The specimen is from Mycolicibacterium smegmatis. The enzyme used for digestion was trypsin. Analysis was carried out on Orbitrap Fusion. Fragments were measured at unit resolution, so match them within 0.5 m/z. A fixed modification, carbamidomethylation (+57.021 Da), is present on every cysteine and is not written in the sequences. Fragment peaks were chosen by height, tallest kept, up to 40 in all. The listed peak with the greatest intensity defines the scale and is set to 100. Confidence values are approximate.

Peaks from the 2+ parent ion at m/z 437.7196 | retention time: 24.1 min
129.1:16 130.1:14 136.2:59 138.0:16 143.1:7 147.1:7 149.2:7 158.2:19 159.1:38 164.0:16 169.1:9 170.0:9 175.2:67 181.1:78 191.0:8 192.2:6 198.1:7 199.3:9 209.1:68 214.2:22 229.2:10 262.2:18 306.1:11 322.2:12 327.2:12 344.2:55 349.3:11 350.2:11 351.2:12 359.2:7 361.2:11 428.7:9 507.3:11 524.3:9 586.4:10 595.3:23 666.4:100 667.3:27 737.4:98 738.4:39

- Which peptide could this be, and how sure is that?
  HAAAYWR
Confidence in the match: very high, 99%
Other contenders: -

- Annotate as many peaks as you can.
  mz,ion
136.2,immonium Y
158.2,y(1)-NH3+
159.1,immonium W
175.2,y(1)+
181.1,a(2)+
209.1,b(2)+
262.2,b(3)-H2O+
344.2,y(2)-NH3+
351.2,b(4)+
361.2,y(2)+
428.7,parent-H2O++
507.3,y(3)-NH3+
524.3,y(3)+
595.3,y(4)+
666.4,y(5)+
667.3,y(5)+ M+1
737.4,y(6)+
738.4,y(6)+ M+1